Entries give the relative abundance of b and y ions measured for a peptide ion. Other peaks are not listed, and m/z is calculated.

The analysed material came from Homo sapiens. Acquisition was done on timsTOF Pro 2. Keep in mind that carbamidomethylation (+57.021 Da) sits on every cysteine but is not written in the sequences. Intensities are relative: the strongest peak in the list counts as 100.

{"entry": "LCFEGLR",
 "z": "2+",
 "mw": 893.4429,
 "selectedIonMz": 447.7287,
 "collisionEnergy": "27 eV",
 "masses": [621.336, 781.366, 474.267, 345.224, 607.254, 274.122],
 "heights": [100, 46, 28, 25, 15, 6],
 "assignment": ["y5", "y6", "y4", "y3", "b5", "b2"]}

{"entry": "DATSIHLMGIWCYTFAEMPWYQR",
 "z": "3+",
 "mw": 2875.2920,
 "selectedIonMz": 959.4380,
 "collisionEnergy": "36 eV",
 "masses": [749.373, 898.910, 664.808, 303.178, 1039.524, 614.284, 1227.562, 825.376, 869.419, 998.950, 1225.603, 1080.493, 1548.697, 880.413, 1069.968, 375.190, 466.241, 746.340, 774.852, 926.440, 1009.456, 625.294, 1328.609, 1651.703, 652.320, 738.378, 1351.597, 1385.634],
 "heights": [100, 91, 89, 84, 75, 72, 69, 64, 62, 62, 62, 59, 59, 55, 50, 41, 39, 39, 36, 36, 36, 34, 31, 31, 17, 17, 17, 17],
 "assignment": ["y5", "b15++", "y10++", "y2", "b10", "y9++", "y9", "b14++", "b8", "b17++", "b11", "y8", "b13", "y6", "y16++", "y5++", "y3", "y11++", "b13++", "b9", "y7", "b6", "y10", "y12", "y4", "b7", "b22++", "b12"]}

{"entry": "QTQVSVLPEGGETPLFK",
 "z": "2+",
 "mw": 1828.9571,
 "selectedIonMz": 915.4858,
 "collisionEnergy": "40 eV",
 "masses": [1074.547, 457.241, 358.172, 1286.699, 977.494, 1373.731, 504.318, 756.425, 1187.631, 605.366, 643.341, 544.273, 294.181, 1600.858, 791.430, 853.478, 1326.654, 848.451, 1472.800, 230.114],
 "heights": [100, 43, 39, 33, 28, 24, 23, 22, 21, 20, 18, 16, 15, 14, 13, 12, 11, 9, 6, 4],
 "assignment": ["y10", "b4", "b3", "y12", "y9", "y13", "y4", "b7", "y11", "y5", "b6", "b5", "y2", "y15", "y7", "b8", "b13", "y8", "y14", "b2"]}

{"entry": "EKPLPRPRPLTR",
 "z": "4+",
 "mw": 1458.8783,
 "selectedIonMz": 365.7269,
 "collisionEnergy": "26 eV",
 "masses": [370.232, 601.878, 565.334, 487.798, 389.251, 553.351, 739.457, 276.167, 643.391, 486.303, 496.809],
 "heights": [100, 52, 30, 26, 21, 17, 16, 10, 10, 8, 8],
 "assignment": ["y6++", "y10++", "b5", "b8++", "y3", "y9++", "y6", "y2", "b11++", "y4", "y8++"]}

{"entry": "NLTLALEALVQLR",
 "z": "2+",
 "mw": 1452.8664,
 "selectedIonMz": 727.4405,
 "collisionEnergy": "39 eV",
 "masses": [442.266, 826.467, 513.303, 1125.699, 1226.747, 1012.615, 699.451, 329.182, 515.330, 628.414, 416.262, 828.494, 228.134, 288.203, 755.430, 939.551, 941.578],
 "heights": [100, 87, 83, 81, 81, 80, 73, 72, 68, 52, 47, 47, 39, 37, 35, 35, 16],
 "assignment": ["b4", "b8", "b5", "y10", "y11", "y9", "y6", "b3", "y4", "y5", "y3", "y7", "b2", "y2", "b7", "b9", "y8"]}

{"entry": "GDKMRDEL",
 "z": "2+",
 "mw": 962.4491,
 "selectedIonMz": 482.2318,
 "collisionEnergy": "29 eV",
 "masses": [703.319, 663.313, 376.171, 791.408, 532.273, 588.292, 832.362],
 "heights": [100, 82, 63, 57, 37, 18, 18],
 "assignment": ["b6", "y5", "y3", "y6", "y4", "b5", "b7"]}

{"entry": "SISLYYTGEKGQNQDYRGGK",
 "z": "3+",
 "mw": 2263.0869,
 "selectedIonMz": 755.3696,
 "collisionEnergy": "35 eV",
 "masses": [932.435, 850.903, 1032.493, 288.155, 625.815, 718.847, 401.239, 769.371, 564.303, 201.123, 580.320, 1122.529, 988.977, 695.347, 261.156, 417.257, 1250.624, 1065.507, 690.337, 1436.688, 823.406, 721.352, 1089.035, 1327.653, 561.768, 937.449, 1059.498, 924.426, 412.206, 469.228, 727.366, 842.894, 1014.478, 1537.735],
 "heights": [100, 94, 72, 62, 47, 41, 38, 38, 31, 29, 28, 22, 19, 19, 17, 14, 13, 13, 12, 11, 11, 10, 9, 8, 7, 7, 7, 3, 3, 3, 3, 3, 3, 3],
 "assignment": ["y16++", "y15++", "y18++", "b3", "y11++", "y13++", "b4", "y14++", "b5", "b2", "y5", "y10", "y17++", "y6", "y3", "y4", "y11", "y9", "y12++", "y13", "y7", "b13++", "y19++", "b12", "y10++", "y8", "b19++", "b16++", "y7++", "y8++", "b6", "b15++", "b9", "y14"]}

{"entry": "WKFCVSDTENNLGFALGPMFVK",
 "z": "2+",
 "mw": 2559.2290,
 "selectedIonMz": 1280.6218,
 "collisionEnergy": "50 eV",
 "masses": [721.349, 315.182, 678.364, 1153.498, 621.343, 862.486],
 "heights": [100, 60, 57, 21, 19, 19],
 "assignment": ["b5", "b2", "y6", "b9", "y5", "y8"]}

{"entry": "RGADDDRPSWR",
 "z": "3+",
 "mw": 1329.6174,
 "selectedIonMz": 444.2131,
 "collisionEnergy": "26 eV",
 "masses": [408.709, 400.194, 515.221, 273.145, 351.196, 587.765, 393.678, 545.283, 448.230, 786.349, 466.223, 630.248, 578.760],
 "heights": [100, 82, 75, 54, 48, 48, 39, 32, 25, 20, 16, 16, 7],
 "assignment": ["y6++", "b4", "b5", "y4++", "y5++", "y10++", "b7++", "y4", "y3", "b7", "y7++", "b6", "b10++"]}

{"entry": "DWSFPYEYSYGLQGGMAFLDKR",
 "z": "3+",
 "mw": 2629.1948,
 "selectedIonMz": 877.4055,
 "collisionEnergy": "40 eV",
 "masses": [1048.001, 302.114, 1165.052, 749.430, 389.146, 1292.678, 994.514, 678.393, 633.267, 925.373, 1542.773, 771.890, 375.219, 999.475, 303.214, 1121.536, 728.374, 418.241, 853.422, 917.943, 646.843, 1395.553, 1455.741, 497.761, 531.325, 618.332, 937.492, 1122.572, 1235.656],
 "heights": [100, 74, 58, 44, 35, 32, 32, 27, 25, 23, 22, 21, 19, 19, 18, 16, 15, 15, 15, 15, 13, 8, 7, 6, 6, 6, 6, 6, 6],
 "assignment": ["y18++", "b2", "y20++", "y6", "b3", "y12", "y9", "y5", "b5", "b7", "y14", "y14++", "y6++", "y17++", "y2", "y19++", "y13++", "y3", "y15++", "y16++", "y12++", "b11", "y13", "y9++", "y4", "y11++", "y8", "y10", "y11"]}

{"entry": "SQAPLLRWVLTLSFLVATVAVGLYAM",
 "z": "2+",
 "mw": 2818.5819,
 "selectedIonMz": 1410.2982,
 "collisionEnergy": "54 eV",
 "masses": [766.457, 653.333, 1207.676, 724.370, 1265.736, 995.523, 823.438, 1378.821],
 "heights": [100, 65, 43, 38, 35, 17, 15, 15],
 "assignment": ["b7", "y6", "y12", "y7", "b11", "y10", "y8", "b12"]}

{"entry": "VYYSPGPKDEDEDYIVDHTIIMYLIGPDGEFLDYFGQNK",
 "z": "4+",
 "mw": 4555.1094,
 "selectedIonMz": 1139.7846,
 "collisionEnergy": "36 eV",
 "masses": [793.860, 1225.573, 446.236, 1514.220, 765.349, 1131.547, 1429.167, 984.479, 1291.094, 1586.712, 871.394, 1485.709],
 "heights": [100, 79, 58, 43, 41, 38, 31, 29, 27, 18, 16, 14],
 "assignment": ["y14++", "b21++", "y4", "b26++", "y13++", "y9", "b24++", "y8", "b22++", "y14", "y7", "b25++"]}